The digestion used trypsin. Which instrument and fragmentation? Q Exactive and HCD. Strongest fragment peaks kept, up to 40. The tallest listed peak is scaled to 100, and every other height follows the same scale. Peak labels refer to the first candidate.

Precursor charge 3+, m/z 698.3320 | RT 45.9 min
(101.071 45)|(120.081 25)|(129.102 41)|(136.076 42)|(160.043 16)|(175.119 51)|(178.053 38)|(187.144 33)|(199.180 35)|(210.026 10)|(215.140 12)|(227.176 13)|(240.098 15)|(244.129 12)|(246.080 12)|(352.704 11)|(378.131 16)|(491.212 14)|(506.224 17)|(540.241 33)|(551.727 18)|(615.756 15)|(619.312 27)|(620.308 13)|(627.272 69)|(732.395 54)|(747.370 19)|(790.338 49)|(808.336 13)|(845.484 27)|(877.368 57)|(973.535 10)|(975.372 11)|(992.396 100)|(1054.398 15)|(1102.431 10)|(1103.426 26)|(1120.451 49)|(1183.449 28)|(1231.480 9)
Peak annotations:
* 175.119 = y1 +R
* 540.241 = y4 +SYD
* 627.272 = y5 +S
* 790.338 = y6 +Y
* 877.368 = y7 +S
* 992.396 = y8 +N(+0.98)
* 1120.451 = y9 +Q
* 227.176 = b2 +LL
* 732.395 = b6
* 845.484 = b7 +L
* 973.535 = b8 +Q
* 975.372 = y8-NH3
* 1103.426 = y9-NH3
* 551.727 = y9-H2O(2+)
* 1231.480 = y10-NH3
* 615.756 = y10-H2O(2+)
* 199.180 = a2
* 244.129 = int KD
* 378.131 = int DDF
* 491.212 = int DDFL
* 506.224 = int KDDF
* 101.071 = Imm-Q
* 120.081 = Imm-F
* 136.076 = Imm-Y
Peptide call: LLKDDFLQQN(+0.98)SYSSYDR, 99%
Theoretical neutral mass: 2091.9749 Da
Error: -0.4 ppm
Bonds covered: 10 of 16
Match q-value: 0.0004
Precursor neutral mass: 2091.974 Da